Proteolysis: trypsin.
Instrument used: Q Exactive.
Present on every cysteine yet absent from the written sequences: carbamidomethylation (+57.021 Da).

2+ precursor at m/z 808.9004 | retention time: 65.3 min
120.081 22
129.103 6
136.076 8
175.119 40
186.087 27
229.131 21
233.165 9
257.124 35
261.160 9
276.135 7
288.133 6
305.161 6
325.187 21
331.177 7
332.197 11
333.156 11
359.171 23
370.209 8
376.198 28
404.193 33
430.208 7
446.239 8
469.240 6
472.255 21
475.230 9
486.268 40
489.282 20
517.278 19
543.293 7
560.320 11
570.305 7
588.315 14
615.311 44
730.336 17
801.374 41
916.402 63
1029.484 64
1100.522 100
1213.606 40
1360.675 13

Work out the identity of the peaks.
* 120.081 = imm(F)
* 175.119 = y1
* 186.087 = b3
* 229.131 = a4
* 233.165 = internal FL-CO
* 257.124 = b4
* 261.160 = internal FL
* 276.135 = internal GAF
* 332.197 = internal AFL
* 333.156 = internal GGAF
* 376.198 = a5
* 404.193 = b5
* 469.240 = y4-NH3
* 486.268 = y4
* 489.282 = a6
* 517.278 = b6
* 560.320 = a7
* 570.305 = b7-H2O
* 588.315 = b7
* 615.311 = y5
* 730.336 = y6
* 801.374 = y7
* 916.402 = y8
* 1029.484 = y9
* 1100.522 = y10
* 1213.606 = y11
* 1360.675 = y12

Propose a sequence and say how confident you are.
AGGAFLALDADEPVDR 0.99

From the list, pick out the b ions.
b3, b4, b5, b6 and b7.

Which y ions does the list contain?
y1, y4, y5, y6, y7, y8, y9, y10, y11 and y12.

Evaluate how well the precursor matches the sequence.
Theoretical m/z = 808.8994, thus error = +1.3 ppm.